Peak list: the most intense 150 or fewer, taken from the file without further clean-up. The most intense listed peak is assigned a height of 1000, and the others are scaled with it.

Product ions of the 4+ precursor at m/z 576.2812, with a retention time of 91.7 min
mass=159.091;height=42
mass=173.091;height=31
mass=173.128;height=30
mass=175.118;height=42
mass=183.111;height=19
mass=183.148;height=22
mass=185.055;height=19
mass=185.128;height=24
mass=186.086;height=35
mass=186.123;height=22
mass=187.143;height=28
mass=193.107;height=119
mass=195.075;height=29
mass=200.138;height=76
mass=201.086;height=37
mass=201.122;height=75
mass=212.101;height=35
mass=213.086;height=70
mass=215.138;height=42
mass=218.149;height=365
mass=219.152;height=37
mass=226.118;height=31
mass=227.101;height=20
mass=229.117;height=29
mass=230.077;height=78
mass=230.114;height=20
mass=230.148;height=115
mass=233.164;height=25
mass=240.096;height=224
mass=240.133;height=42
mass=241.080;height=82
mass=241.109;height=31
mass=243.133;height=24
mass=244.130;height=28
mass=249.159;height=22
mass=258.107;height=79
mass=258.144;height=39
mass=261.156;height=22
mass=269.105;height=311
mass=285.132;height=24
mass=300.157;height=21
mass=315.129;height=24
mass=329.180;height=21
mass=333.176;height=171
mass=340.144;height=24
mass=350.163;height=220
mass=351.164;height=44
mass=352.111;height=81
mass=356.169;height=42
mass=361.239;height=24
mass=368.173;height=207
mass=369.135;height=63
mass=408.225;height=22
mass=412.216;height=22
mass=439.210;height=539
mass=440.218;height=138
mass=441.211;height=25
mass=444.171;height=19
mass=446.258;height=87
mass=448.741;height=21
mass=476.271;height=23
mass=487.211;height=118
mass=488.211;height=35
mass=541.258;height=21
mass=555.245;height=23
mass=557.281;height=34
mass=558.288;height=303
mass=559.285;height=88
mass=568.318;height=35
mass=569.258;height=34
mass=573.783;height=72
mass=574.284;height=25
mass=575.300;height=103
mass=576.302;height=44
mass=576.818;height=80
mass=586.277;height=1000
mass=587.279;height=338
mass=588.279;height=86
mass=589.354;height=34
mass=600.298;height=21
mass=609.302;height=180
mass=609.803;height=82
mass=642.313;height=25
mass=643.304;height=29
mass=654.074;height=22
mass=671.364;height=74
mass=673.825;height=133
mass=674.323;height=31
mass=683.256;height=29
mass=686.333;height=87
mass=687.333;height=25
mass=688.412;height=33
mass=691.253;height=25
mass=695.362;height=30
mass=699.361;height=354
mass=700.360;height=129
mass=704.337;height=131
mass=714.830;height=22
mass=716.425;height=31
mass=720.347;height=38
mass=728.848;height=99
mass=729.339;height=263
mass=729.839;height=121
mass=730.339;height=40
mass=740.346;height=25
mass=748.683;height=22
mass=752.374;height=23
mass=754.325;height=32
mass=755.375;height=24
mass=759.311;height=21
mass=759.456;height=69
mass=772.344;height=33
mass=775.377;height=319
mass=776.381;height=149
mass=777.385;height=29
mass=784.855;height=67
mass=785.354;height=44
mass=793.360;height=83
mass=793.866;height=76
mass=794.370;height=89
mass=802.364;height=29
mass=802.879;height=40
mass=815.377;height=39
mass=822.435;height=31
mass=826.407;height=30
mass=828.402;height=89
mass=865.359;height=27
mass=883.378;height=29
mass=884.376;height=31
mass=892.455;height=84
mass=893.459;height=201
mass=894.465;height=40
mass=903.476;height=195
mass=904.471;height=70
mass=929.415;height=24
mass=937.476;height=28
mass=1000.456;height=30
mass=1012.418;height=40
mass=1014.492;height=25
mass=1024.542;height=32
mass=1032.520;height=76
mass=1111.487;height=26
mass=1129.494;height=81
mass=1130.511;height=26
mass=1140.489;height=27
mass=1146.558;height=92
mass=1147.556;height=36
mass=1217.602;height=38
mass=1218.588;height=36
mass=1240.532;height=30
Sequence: HMVAFIEQEANEKAEEIDAK
Est. probability: 99%
Modified residues: none; Elemental formula: C99H156N26O35S; Theoretical neutral mass: 2301.0947 Da; Error: +0.4 ppm; Cleavages seen: 16 of 19; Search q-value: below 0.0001; Protein match: ATPeV1E (MEDL_6893, A0A8S3Q8I9); Organism: Mytilus edulis; Neutral mass: 2301.096 Da; Residues the ladder does not order: H1-M2, A19-K20
Peak identities: y2 +AK = 218.149; y3 +D = 333.176; y4 +I = 446.258; y6 +EE = 704.337; y7 +A = 775.377; y8 +K = 903.476; y9 +E = 1032.520; y10 +N = 1146.558; y10^2 = 573.783; y11 +A = 1217.602; y11^2 = 609.302; y12^2 +E = 673.825; y14^2 +EQ = 802.364; b2 +HM = 269.105; b3 +V = 368.173; b4 +A = 439.210; b5 +F = 586.277; b6 +I = 699.361; b7 +E = 828.402; y2-18 = 200.138; y2-17 = 201.122; y6-18 = 686.333; y11-18^2 = 600.298; y13-18^2 = 728.848; y13-17^2 = 729.339; y14-18^2 = 793.360; b3-18 = 350.163; a2 = 241.109; a6 = 671.364; int. EA-28 = 173.091; int. AN = 186.086; int. EA = 201.086; int. IE-28 = 215.138; int. ID = 229.117; int. EQ-28 = 230.114; int. EK-28 = 230.148; int. EQ-18 = 240.096; int. EK-18 = 240.133; int. IE = 243.133; int. EQ = 258.107; int. EK = 258.144; int. IDA = 300.157; int. EAN = 315.129; int. EKA = 329.180; int. EANE = 444.171; y2 isotope = 219.152; b3-18 isotope = 351.164; b4 isotope = 440.218; y10^2 isotope = 574.284; b5 isotope = 587.279; b5 2nd isotope = 588.279; y11^2 isotope = 609.803; y12^2 isotope = 674.323; y6-18 isotope = 687.333; b6 isotope = 700.360; y13-17^2 isotope = 729.839; y13-17^2 2nd isotope = 730.339; y7 isotope = 776.381; y7 2nd isotope = 777.385; y14-18^2 isotope = 793.866; y14-18^2 2nd isotope = 794.370; y8 isotope = 904.471; y10 isotope = 1147.556

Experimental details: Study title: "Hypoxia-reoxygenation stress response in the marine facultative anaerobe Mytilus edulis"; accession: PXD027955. The sample material stems from Mytilus edulis. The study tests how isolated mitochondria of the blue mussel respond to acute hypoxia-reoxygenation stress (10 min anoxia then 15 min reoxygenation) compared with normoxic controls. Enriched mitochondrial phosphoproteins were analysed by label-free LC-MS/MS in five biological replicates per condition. Sample conditions: material: digestive gland mitochondria; extract: phosphoprotein enrichment; treatment: hypoxia-reoxygenation (10 min anoxia, 15 min reoxygenation). Cleaved with trypsin. The data come from Q Exactive.